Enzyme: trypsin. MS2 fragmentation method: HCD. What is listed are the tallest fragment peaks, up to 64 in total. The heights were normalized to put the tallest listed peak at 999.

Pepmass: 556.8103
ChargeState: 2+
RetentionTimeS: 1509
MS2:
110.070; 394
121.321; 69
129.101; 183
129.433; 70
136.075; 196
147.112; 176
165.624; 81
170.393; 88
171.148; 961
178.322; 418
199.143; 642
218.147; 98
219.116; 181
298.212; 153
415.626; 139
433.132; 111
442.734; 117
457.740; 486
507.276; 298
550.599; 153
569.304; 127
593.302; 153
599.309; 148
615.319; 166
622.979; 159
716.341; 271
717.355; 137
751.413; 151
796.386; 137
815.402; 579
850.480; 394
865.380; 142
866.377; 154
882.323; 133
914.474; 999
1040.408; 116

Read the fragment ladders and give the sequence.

The precursor appears at m/z 556.8103 with charge 2+; its neutral mass is 1111.606 Da.

Starting from water plus a proton (19.018), the y series reads from the C-terminus:
y1 147.112: +128.094 = K
y2 218.147: +71.035 = A
y 569.304: +351.157 = a stretch of undetermined residues
y 716.341: +147.037 = M(+15.99)
y 815.402: +99.061 = V
y 914.474: +99.072 = V
Mass difference, last y ion to MH+: 198.14 = maybe V + V

b ladder, read from the N-terminal end, beginning with a proton (1.007):
b2 199.143: +198.136 = maybe V + V
b3 298.212: +99.069 = V

Putting the steps together: [gap 198.136]VVM(ox)[gap 351.157]AK. This is not a full sequence.

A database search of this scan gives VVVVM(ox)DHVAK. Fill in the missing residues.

VV weighs 198.137, for the gap of 198.136.
DHV weighs 351.154, for the gap of 351.157.
Total: 1111.606 Da calculated, 1111.606 Da from the precursor.

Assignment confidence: very high, 99%
What each peak is: 110.070 imm H, 129.101 y1-H2O, 147.112 y1, 171.148 a2, 199.143 b2, 218.147 y2, 298.212 b3, 457.740 y8^2+, 507.276 y9^2+, 569.304 y5, 716.341 y6, 815.402 y7, 850.480 y8-CH4SO, 914.474 y8